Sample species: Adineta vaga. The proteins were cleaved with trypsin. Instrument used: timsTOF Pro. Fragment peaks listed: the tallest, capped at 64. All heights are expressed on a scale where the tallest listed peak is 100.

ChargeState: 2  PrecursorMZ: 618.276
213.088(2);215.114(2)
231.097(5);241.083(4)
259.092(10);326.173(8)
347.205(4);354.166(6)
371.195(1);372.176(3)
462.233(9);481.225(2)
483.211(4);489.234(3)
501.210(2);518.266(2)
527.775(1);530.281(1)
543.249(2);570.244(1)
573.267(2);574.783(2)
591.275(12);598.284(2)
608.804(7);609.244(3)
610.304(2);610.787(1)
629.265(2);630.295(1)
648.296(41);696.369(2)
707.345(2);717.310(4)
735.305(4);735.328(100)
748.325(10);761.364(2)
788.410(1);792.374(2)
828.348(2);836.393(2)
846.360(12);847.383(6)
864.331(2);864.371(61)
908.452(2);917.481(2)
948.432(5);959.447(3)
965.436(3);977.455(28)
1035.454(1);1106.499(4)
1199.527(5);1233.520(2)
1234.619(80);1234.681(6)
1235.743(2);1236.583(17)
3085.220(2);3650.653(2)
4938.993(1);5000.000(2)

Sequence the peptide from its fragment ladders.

Precursor at m/z 618.276 and 2+, hence neutral mass 1234.537 Da.

y ions in order from the C-terminus, measured from water plus a proton (19.018):
y? 347.205: +328.187 = residues left unassigned
y? 462.233: +115.028 = D
y? 591.275: +129.042 = E
y? 648.296: +57.021 = G
y? 735.328: +87.032 = S
y? 864.371: +129.043 = E
y? 977.455: +113.084 = L/I
y? 1106.499: +129.044 = E
Last y ion to whole peptide (MH+): 129.05 = E

b series from the N-terminal end, starting value H+ (1.007):
b2 259.092: +258.085 = perhaps E + E
b3 372.176: +113.084 = L/I

Putting the steps together: EELESGED<gap 328.187>. This is not a full sequence. Read L as L or I.

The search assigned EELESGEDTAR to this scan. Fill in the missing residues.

TAR accounts for the 328.187 gap (calc. 328.186).
The peptide's calculated mass is 1234.531 Da.

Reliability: 99%
Assignments: 735.328 y7, 864.371 y8, 648.296 y6, 977.455 y9, 846.360 y8-H2O, 591.275 y5, 259.092 b2, 462.233 y4, 354.166 b3-H2O, 231.097 a2, 241.083 b2-H2O, 347.205 y3, 1106.499 y10, 483.211 b4-H2O, 717.310 y7-H2O, 372.176 b3, 959.447 y9-H2O, 489.234 y9²⁺, 573.267 y5-H2O, 570.244 b5-H2O